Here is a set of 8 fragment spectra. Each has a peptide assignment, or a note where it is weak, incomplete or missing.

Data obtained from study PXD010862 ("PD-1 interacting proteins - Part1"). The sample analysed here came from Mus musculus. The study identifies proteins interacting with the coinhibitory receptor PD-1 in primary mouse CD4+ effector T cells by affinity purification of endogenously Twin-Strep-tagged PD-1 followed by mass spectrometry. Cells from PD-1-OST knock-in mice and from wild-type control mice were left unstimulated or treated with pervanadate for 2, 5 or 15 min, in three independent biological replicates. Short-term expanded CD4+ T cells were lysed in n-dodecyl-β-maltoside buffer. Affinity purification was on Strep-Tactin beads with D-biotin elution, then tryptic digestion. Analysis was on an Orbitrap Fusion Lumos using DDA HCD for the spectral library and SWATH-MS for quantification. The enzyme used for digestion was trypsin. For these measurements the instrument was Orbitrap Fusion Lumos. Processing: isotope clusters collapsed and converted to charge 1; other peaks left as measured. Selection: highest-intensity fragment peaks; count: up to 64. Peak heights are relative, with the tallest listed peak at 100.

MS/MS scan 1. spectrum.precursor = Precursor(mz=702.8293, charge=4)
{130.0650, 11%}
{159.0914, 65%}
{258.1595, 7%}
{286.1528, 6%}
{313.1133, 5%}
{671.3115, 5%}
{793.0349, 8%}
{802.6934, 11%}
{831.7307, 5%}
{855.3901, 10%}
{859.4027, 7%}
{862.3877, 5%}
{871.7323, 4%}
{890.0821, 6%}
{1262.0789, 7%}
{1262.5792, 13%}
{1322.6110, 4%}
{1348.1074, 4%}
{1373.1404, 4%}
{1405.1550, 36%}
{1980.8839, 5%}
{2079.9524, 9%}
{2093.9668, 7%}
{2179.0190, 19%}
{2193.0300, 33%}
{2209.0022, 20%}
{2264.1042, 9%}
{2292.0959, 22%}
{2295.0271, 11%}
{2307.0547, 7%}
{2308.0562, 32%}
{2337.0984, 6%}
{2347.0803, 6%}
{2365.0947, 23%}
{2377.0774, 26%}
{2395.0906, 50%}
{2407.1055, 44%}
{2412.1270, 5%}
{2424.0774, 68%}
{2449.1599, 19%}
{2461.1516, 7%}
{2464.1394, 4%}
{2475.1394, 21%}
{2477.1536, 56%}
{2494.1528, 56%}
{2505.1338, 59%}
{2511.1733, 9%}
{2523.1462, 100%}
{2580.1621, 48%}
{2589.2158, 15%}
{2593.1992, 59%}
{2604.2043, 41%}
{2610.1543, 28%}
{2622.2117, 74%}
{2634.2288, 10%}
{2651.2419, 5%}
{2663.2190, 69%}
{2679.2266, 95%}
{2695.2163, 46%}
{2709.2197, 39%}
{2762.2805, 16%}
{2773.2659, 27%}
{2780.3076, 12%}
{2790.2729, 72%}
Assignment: not identified

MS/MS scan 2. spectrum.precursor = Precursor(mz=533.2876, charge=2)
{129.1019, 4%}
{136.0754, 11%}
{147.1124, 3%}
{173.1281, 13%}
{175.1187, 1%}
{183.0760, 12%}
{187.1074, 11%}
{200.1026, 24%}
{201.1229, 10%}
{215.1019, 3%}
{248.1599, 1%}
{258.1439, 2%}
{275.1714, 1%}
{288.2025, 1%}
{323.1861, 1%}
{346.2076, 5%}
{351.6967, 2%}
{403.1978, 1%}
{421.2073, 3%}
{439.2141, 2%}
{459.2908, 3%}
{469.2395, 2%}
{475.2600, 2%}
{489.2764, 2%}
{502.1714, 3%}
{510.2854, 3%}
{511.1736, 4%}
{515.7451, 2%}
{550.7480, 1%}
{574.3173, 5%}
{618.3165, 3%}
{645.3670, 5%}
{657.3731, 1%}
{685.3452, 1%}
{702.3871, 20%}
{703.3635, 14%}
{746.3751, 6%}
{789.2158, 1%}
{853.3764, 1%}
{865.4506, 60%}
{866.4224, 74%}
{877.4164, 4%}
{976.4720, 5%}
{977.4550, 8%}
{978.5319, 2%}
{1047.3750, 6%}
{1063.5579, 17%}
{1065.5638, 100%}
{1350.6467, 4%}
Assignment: SLYGLGGS[+27.9949]KR [0.75]; else SLYGLGGSK[+27.9949]R [0.10]
Annotated peaks, assuming the first:
{129.1019, 4%} unknown
{136.0754, 11%} immonium Y
{147.1124, 3%} unknown
{173.1281, 13%} a2
{175.1187, 1%} y1
{183.0760, 12%} unknown
{187.1074, 11%} unknown
{200.1026, 24%} unknown
{201.1229, 10%} b2
{215.1019, 3%} unknown
{248.1599, 1%} unknown
{258.1439, 2%} unknown
{275.1714, 1%} unknown
{288.2025, 1%} unknown
{323.1861, 1%} y6 2+
{346.2076, 5%} unknown
{351.6967, 2%} y7 2+
{403.1978, 1%} b4-H2O
{421.2073, 3%} b4
{439.2141, 2%} unknown
{459.2908, 3%} unknown
{469.2395, 2%} unknown
{475.2600, 2%} y4
{489.2764, 2%} unknown
{502.1714, 3%} unknown
{510.2854, 3%} unknown
{511.1736, 4%} unknown
{515.7451, 2%} unknown
{550.7480, 1%} unknown
{574.3173, 5%} unknown
{618.3165, 3%} unknown
{645.3670, 5%} y6
{657.3731, 1%} unknown
{685.3452, 1%} unknown
{702.3871, 20%} y7
{703.3635, 14%} unknown
{746.3751, 6%} unknown
{789.2158, 1%} unknown
{853.3764, 1%} unknown
{865.4506, 60%} y8
{866.4224, 74%} unknown
{877.4164, 4%} unknown
{976.4720, 5%} unknown
{977.4550, 8%} unknown
{978.5319, 2%} y9
{1047.3750, 6%} unknown
{1063.5579, 17%} unknown
{1065.5638, 100%} precursor
{1350.6467, 4%} unknown

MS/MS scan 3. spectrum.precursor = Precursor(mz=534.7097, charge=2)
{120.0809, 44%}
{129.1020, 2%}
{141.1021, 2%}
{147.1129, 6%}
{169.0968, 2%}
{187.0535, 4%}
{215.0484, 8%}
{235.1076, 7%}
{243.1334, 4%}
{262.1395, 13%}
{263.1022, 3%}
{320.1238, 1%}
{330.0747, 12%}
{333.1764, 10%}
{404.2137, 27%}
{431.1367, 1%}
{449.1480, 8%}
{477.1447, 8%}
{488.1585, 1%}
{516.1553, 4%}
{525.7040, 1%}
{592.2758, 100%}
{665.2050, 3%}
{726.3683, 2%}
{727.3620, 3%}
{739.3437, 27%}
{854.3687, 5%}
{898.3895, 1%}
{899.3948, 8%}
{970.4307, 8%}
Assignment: C[+39.9949]ADFGMAADK [0.75]
Annotated peaks:
{120.0809, 44%} immonium F
{129.1020, 2%} y1-H2O
{141.1021, 2%} unknown
{147.1129, 6%} y1
{169.0968, 2%} unknown
{187.0535, 4%} a2
{215.0484, 8%} b2
{235.1076, 7%} int(DF-CO)
{243.1334, 4%} unknown
{262.1395, 13%} y2
{263.1022, 3%} int(DF)
{320.1238, 1%} int(DFG)
{330.0747, 12%} b3
{333.1764, 10%} y3
{404.2137, 27%} y4
{431.1367, 1%} unknown
{449.1480, 8%} a4
{477.1447, 8%} b4
{488.1585, 1%} unknown
{516.1553, 4%} b5-H2O
{525.7040, 1%} precursor-H2O 2+
{592.2758, 100%} y6
{665.2050, 3%} b6
{726.3683, 2%} unknown
{727.3620, 3%} unknown
{739.3437, 27%} y7
{854.3687, 5%} y8
{898.3895, 1%} unknown
{899.3948, 8%} unknown
{970.4307, 8%} unknown

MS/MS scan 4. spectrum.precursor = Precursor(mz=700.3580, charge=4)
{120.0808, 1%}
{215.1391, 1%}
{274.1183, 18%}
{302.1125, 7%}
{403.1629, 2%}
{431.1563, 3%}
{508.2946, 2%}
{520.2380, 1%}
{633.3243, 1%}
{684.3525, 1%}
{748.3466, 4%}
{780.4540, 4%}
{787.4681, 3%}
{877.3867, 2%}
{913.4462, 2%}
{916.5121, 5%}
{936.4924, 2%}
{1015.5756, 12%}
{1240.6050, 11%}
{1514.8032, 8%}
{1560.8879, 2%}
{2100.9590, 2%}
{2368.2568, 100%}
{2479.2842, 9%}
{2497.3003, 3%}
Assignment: N[-17.0265]GFEPASLKEEVGEEAIVELVENGKK [0.40]
Annotated peaks:
{120.0808, 1%} immonium F
{215.1391, 1%} unknown
{274.1183, 18%} a3
{302.1125, 7%} b3
{403.1629, 2%} a4
{431.1563, 3%} b4
{508.2946, 2%} y9 2+
{520.2380, 1%} b10-NH3 2+
{633.3243, 1%} unknown
{684.3525, 1%} unknown
{748.3466, 4%} unknown
{780.4540, 4%} unknown
{787.4681, 3%} y7
{877.3867, 2%} unknown
{913.4462, 2%} unknown
{916.5121, 5%} y8
{936.4924, 2%} y17 2+
{1015.5756, 12%} y9
{1240.6050, 11%} unknown
{1514.8032, 8%} y14
{1560.8879, 2%} unknown
{2100.9590, 2%} unknown
{2368.2568, 100%} y22
{2479.2842, 9%} y23-H2O
{2497.3003, 3%} y23

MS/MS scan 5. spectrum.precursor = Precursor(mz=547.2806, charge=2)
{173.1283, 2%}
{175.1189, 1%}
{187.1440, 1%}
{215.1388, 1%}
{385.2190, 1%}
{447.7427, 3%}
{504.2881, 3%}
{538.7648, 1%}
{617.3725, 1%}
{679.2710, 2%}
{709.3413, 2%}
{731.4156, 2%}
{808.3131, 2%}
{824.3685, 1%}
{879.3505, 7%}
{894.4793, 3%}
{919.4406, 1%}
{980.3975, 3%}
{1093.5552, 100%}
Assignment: no peptide assigned

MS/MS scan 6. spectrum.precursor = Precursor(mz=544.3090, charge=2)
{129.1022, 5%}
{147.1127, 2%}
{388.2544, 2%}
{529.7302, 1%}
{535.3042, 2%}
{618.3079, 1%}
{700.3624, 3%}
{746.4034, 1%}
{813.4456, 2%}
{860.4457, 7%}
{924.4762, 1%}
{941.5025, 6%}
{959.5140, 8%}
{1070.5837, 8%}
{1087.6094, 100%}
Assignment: KAVTEGNLQK [0.90]
Elemental formula: C46H82N14O16 | Monoisotopic mass: 1086.6033 Da | From protein: Immunity-related GTPase family M protein 3 (Igtp, Q9DCE9) | Protein positions: 59-68 | Termini: one end was not made by the enzyme
Annotated peaks:
{129.1022, 5%} y1-H2O
{147.1127, 2%} y1
{388.2544, 2%} y3
{529.7302, 1%} unknown
{535.3042, 2%} precursor-H2O 2+
{618.3079, 1%} unknown
{700.3624, 3%} b7
{746.4034, 1%} unknown
{813.4456, 2%} b8
{860.4457, 7%} unknown
{924.4762, 1%} b9-NH3
{941.5025, 6%} b9
{959.5140, 8%} y9
{1070.5837, 8%} unknown
{1087.6094, 100%} precursor

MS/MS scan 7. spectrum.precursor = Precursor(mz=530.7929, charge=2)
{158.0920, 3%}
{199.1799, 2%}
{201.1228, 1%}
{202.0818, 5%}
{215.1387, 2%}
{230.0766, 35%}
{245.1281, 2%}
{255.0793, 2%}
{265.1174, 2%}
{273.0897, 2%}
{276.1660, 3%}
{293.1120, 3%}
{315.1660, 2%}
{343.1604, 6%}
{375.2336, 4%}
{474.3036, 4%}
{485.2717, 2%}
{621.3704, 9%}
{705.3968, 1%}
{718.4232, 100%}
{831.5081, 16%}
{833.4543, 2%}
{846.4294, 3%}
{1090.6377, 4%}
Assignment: [+57.0215]-GDLPFVVTR [0.65]; else GD[+57.0215]LPFVVTR [0.10]
Annotated peaks, assuming the first:
{158.0920, 3%} y1-NH3
{199.1799, 2%} unknown
{201.1228, 1%} int(VT)
{202.0818, 5%} a2
{215.1387, 2%} unknown
{230.0766, 35%} b2
{245.1281, 2%} int(PF)
{255.0793, 2%} unknown
{265.1174, 2%} unknown
{273.0897, 2%} unknown
{276.1660, 3%} y2
{293.1120, 3%} unknown
{315.1660, 2%} a3
{343.1604, 6%} b3
{375.2336, 4%} y3
{474.3036, 4%} y4
{485.2717, 2%} unknown
{621.3704, 9%} y5
{705.3968, 1%} unknown
{718.4232, 100%} y6
{831.5081, 16%} y7
{833.4543, 2%} unknown
{846.4294, 3%} unknown
{1090.6377, 4%} unknown

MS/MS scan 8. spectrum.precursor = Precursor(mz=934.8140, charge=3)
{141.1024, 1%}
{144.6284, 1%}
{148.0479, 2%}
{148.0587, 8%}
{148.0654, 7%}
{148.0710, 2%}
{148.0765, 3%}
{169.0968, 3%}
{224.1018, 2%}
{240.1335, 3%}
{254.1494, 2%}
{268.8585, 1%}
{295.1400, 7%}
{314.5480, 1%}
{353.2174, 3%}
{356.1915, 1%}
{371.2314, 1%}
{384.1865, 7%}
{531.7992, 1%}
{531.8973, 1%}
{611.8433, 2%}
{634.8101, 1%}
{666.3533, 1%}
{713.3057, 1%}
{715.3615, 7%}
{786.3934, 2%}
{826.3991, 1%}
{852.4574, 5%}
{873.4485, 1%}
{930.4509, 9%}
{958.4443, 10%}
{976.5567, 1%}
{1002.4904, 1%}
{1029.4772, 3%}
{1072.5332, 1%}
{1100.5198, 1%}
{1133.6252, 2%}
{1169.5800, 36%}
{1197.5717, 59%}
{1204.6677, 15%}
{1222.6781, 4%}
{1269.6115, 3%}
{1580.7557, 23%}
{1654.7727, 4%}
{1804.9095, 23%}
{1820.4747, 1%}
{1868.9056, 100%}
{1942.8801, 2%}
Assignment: LASVPAGGAVAVSAAPGSAAPAAGS[+27.9949]APAAAEEK [0.35]
Annotated peaks:
{141.1024, 1%} unknown
{144.6284, 1%} unknown
{148.0479, 2%} unknown
{148.0587, 8%} unknown
{148.0654, 7%} unknown
{148.0710, 2%} unknown
{148.0765, 3%} unknown
{169.0968, 3%} unknown
{224.1018, 2%} unknown
{240.1335, 3%} int(AAP)
{254.1494, 2%} b3-H2O
{268.8585, 1%} unknown
{295.1400, 7%} unknown
{314.5480, 1%} unknown
{353.2174, 3%} b4-H2O
{356.1915, 1%} unknown
{371.2314, 1%} b4
{384.1865, 7%} int(PGSAA)
{531.7992, 1%} unknown
{531.8973, 1%} unknown
{611.8433, 2%} unknown
{634.8101, 1%} y14 2+
{666.3533, 1%} unknown
{713.3057, 1%} unknown
{715.3615, 7%} y7
{786.3934, 2%} y8
{826.3991, 1%} y19 2+
{852.4574, 5%} unknown
{873.4485, 1%} unknown
{930.4509, 9%} unknown
{958.4443, 10%} y10
{976.5567, 1%} unknown
{1002.4904, 1%} unknown
{1029.4772, 3%} y11
{1072.5332, 1%} unknown
{1100.5198, 1%} y12
{1133.6252, 2%} b14-H2O
{1169.5800, 36%} unknown
{1197.5717, 59%} y13
{1204.6677, 15%} b15-H2O
{1222.6781, 4%} b15
{1269.6115, 3%} unknown
{1580.7557, 23%} y18
{1654.7727, 4%} unknown
{1804.9095, 23%} unknown
{1820.4747, 1%} unknown
{1868.9056, 100%} unknown
{1942.8801, 2%} unknown